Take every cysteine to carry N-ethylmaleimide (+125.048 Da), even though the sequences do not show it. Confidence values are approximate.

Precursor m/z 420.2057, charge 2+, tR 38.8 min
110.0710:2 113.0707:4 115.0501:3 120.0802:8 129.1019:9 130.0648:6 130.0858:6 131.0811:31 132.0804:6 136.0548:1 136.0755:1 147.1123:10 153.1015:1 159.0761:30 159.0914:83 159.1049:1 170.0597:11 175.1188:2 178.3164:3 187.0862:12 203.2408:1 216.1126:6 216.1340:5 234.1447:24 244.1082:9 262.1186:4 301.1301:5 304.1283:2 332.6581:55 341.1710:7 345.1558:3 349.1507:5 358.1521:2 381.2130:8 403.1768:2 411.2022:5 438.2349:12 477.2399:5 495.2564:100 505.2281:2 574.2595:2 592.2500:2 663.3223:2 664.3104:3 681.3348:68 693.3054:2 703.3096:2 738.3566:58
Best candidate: TGWGGFSK, secure
Modifications: none
Precursor mass error: -0.6 ppm
Matched intensity: 89%
Neutral mass: 838.397 Da
Fragment matches: 495.26 (y5); 159.09 (Imm-W); 681.33 (y6); 738.36 (y7); 332.66 (y6-NH3^2); 131.08 (a2); 159.08 (b2); 234.14 (y2); 438.23 (y4); 147.11 (y1); 244.11 (internal-GW); 129.10 (y1-H2O); 120.08 (Imm-F); 381.21 (y3); 341.17 (y6^2); 216.11 (internal-GW-CO); 130.09 (y1-NH3); 349.15 (internal-GGFS); 216.13 (y2-H2O); 411.20 (p-H2O^2); 301.13 (internal-GWG); 262.12 (internal-GGF); 345.16 (b3); 664.31 (y6-NH3); 115.05 (internal-GG); 663.32 (y6-H2O); 358.15 (internal-GWGG); 693.31 (b7)

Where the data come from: Species in the dataset: Yarrowia lipolytica and Rhodotorula toruloides. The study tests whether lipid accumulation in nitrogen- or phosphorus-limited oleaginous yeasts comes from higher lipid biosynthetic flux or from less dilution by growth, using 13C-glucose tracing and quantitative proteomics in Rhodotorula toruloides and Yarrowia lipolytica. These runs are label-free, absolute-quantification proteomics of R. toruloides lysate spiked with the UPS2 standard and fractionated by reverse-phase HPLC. Sample details: strain: IFO0880; material: cells; method: label-free data-dependent acquisition, Orbitrap Fusion Lumos. Proteins were proteolysed with trypsin. Note that fragmentation was by HCD.